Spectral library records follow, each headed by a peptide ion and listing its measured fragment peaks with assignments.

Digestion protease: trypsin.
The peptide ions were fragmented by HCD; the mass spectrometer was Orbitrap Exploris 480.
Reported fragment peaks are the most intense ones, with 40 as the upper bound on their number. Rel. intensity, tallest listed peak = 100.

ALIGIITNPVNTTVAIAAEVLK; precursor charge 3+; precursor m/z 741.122
120.081	9	?
147.113	13	y1
157.134	52	a2
169.134	18	int(PV-CO)
171.113	11	int(IG)
173.129	8	?
185.129	62	b2
197.129	12	int(PV)
216.098	13	int(TN)
242.151	11	?
253.192	11	?
260.198	12	y2
284.198	19	int(LIG)
298.213	16	b3
311.172	24	int(NPV)
327.240	9	a4
355.235	57	b4
359.266	12	y3
371.194	9	int(AAEV)
412.220	9	int(TNPV)
440.324	21	a5
468.320	44	b5
488.309	10	y4
555.315	14	?
559.347	26	y5
581.404	14	b6
612.374	8	y6-H2O
630.384	49	y6
682.452	8	b7
695.411	9	?
704.915	10	y14-NH3++
743.469	48	y7
778.485	14	b8-H2O
796.496	20	b8
814.506	100	y8
913.575	46	y9
1014.623	23	y10
1115.671	16	y11
1229.714	47	y12
1425.836	11	y14
ID confidence: 90%

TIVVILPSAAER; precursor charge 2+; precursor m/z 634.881
101.071	5	?
110.072	5	?
116.071	9	?
120.081	17	?
127.087	8	?
129.103	9	?
136.076	12	?
143.118	5	?
155.082	6	?
171.077	7	?
171.150	10	int(VV-CO)
175.120	13	y1
187.145	65	a2
199.145	13	int(VV)
213.160	6	int(IV)
215.140	65	b2
226.119	4	?
235.108	13	?
263.103	4	?
312.229	10	int(IVV)
314.208	45	b3
315.665	6	y6++
395.267	4	b4-H2O
413.277	24	b4
414.236	5	?
427.293	5	?
508.351	5	b5-H2O
526.362	8	b5
527.273	12	?
613.296	5	y6-NH3
630.323	100	y6
639.348	8	?
657.301	4	?
743.407	53	y7
786.344	6	?
856.492	70	y8
955.560	54	y9
956.488	11	?
1006.429	8	?
1054.630	43	y10
ID confidence: 99%

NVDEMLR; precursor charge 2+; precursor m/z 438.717
102.055	3	immonium E
104.053	3	immonium M
110.072	3	?
116.071	5	?
120.081	5	?
127.087	10	?
129.103	7	?
136.076	2	?
141.103	12	?
143.118	4	?
147.113	3	?
155.082	3	?
158.093	2	y1-NH3
169.098	15	?
171.077	4	?
175.120	16	y1
186.124	81	a2
187.108	5	?
197.093	2	b2-NH3
214.119	11	b2
245.078	5	int(DE)
268.130	2	?
271.177	4	y2-NH3
288.204	7	y2
295.093	3	?
325.152	2	?
376.118	4	int(DEM)
386.688	7	?
410.241	4	?
419.245	12	y3
421.690	10	?
530.277	5	y4-H2O
548.288	26	y4
645.305	5	y5-H2O
646.285	2	y5-NH3
663.315	100	y5
673.300	3	?
762.383	8	y6
772.368	25	?
780.391	3	?
ID confidence: 99%

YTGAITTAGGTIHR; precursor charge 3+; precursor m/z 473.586
127.087	47	?
129.103	37	?
136.076	100	immonium Y
147.113	10	?
155.082	28	?
157.098	20	?
159.077	11	?
169.134	11	?
171.077	19	?
175.120	24	y1
192.102	36	?
204.135	29	?
230.114	18	int(TGA)
237.124	39	a2
242.151	10	int(GAI)
265.119	14	b2
268.130	24	?
334.193	16	?
339.204	16	?
356.200	9	y7++
367.199	13	?
396.226	10	?
400.257	17	?
424.220	26	?
457.278	14	?
465.669	11	?
547.573	10	?
547.906	13	?
570.326	76	?
583.333	12	y5
614.239	10	?
640.355	61	y6
667.379	18	?
711.392	38	y7
764.830	10	?
812.440	35	y8
820.855	16	?
821.355	22	?
837.449	13	?
913.488	39	y9
ID confidence: 99%